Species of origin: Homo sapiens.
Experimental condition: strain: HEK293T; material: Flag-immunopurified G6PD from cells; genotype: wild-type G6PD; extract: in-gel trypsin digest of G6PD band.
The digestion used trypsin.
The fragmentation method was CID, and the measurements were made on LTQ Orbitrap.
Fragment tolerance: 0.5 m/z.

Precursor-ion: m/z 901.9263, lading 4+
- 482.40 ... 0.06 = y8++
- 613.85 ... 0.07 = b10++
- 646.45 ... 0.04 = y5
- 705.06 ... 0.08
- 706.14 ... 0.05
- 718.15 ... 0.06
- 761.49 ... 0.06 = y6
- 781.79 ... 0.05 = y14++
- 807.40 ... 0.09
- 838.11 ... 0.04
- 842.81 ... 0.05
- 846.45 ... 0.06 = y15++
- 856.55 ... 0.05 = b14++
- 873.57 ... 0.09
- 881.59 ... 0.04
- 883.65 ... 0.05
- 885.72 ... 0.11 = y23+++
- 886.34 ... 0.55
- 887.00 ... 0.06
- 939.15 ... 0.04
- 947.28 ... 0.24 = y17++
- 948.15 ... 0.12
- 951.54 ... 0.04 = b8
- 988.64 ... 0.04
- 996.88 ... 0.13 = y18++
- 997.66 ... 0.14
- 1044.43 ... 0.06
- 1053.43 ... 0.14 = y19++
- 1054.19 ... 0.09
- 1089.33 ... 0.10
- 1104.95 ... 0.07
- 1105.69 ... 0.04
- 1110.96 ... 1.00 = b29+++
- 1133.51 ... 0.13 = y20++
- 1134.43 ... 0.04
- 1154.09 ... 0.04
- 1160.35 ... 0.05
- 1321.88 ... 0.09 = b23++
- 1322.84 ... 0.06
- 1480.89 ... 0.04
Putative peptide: DVMQNHLLQM[Oxidation]LC[Carbamidomethyl]LVAMEKPASTN[Deamidated]SDDVRDEK
Match confidence: 75%
Alternative assignments: DVM[Oxidation]QNHLLQMLC[Carbamidomethyl]LVAMEKPASTN[Deamidated]SDDVRDEK, 15%
Protein: Glucose-6-phosphate 1-dehydrogenase (G6PD, P11413) | Residues: 258-288 | Observed mass: 3603.676 Da